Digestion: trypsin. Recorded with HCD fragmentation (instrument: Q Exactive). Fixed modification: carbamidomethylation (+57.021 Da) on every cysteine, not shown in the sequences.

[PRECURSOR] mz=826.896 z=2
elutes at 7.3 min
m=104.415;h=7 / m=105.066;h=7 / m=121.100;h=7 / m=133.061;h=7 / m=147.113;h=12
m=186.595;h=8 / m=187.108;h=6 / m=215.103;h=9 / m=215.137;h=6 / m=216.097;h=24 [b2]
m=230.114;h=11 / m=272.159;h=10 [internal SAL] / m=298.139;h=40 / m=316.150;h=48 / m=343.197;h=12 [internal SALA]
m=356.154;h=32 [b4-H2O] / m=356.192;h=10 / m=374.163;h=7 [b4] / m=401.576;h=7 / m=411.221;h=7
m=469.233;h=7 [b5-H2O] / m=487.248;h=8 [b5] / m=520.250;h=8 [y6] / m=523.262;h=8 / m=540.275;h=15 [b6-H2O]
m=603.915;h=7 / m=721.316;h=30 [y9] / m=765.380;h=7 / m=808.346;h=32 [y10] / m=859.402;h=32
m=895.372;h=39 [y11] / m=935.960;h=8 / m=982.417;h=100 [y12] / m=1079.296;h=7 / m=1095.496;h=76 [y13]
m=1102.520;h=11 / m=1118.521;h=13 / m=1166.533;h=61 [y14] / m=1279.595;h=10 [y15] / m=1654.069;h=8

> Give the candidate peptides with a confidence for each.
SQSALALSSSGGSGGSSGR
Estimated confidence: 0.99
Also possible: -